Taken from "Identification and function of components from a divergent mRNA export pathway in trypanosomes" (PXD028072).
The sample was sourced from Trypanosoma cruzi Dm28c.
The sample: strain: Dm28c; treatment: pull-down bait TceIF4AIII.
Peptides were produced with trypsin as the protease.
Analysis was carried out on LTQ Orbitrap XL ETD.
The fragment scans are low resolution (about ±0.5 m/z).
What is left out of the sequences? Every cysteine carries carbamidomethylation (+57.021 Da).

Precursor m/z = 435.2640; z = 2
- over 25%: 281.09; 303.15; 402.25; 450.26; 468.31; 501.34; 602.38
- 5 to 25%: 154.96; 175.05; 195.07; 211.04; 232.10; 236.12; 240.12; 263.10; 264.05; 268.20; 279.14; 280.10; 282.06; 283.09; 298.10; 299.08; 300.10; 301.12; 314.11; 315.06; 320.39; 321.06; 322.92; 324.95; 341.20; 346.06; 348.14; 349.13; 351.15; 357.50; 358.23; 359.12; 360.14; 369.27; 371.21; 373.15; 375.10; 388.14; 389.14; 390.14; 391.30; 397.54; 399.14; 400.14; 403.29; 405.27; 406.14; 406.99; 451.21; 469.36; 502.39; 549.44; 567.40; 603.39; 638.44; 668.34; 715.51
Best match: GPITVVAGR (prob. 99%)
Chemical formula: C38H68N12O11
Mass error: +0.5 ppm
Share of listed intensity explained: 58%
Source protein: Bms1-type G domain-containing protein (TCDM_07080, V5DBA6)
Residues: 122-130
Precursor neutral mass: 868.513 Da
Order not shown by the fragments: none
Labelled peaks:
| m/z | ion |
|---|---|
| 154.96 | b2 |
| 175.05 | y1 |
| 232.10 | y2 |
| 240.12 | a3 |
| 268.20 | b3 |
| 303.15 | y3 |
| 341.20 | a4 |
| 351.15 | b4-18 |
| 358.23 | y7^2 |
| 369.27 | b4 |
| 402.25 | y4 |
| 403.29 | y4 13C |
| 406.99 | y8^2 |
| 450.26 | b5-18 |
| 451.21 | b5-18 13C |
| 468.31 | b5 |
| 469.36 | b5 13C |
| 501.34 | y5 |
| 502.39 | y5 13C |
| 549.44 | b6-18 |
| 567.40 | b6 |
| 602.38 | y6 |
| 603.39 | y6 13C |
| 638.44 | b7 |
| 715.51 | y7 |